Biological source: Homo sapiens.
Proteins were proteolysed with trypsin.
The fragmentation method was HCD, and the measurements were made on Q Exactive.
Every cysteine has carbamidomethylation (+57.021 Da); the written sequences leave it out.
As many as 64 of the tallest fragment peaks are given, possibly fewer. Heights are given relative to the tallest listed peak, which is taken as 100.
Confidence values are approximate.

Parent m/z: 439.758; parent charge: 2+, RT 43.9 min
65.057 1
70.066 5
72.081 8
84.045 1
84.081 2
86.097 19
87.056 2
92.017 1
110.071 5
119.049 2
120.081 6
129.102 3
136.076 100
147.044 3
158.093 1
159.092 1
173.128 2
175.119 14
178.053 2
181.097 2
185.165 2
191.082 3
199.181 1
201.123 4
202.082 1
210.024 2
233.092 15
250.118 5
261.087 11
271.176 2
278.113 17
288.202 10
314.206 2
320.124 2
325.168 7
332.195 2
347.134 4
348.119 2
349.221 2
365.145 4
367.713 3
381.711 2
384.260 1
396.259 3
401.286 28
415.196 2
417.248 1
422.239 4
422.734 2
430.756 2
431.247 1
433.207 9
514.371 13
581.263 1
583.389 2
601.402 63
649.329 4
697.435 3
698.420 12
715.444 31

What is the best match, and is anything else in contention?
YNSLLIR [fairly high, 90%] or YNSLLLR [very low, 10%]
I/L variants: identical fragment masses.

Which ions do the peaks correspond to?
86.10: immonium L/I
87.06: immonium N
136.08: immonium Y
158.09: y1-NH3
173.13: internal SL-CO
175.12: y1
201.12: internal SL
202.08: internal NS
250.12: a2
261.09: b2-NH3
271.18: y2-NH3
278.11: b2
288.20: y2
314.21: internal SLL
347.13: b3-H2O
348.12: b3-NH3
349.22: y6-H2O^2+
365.15: b3
384.26: y3-NH3
401.29: y3
430.76: precursor-H2O^2+
431.25: precursor-NH3^2+
514.37: y4
583.39: y5-H2O
601.40: y5
697.44: y6-H2O
698.42: y6-NH3
715.44: y6

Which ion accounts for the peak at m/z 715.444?
mz=715.444; ion=y6; description=the last 6 residues (NSLLIR), charge 1+

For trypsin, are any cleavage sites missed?
None.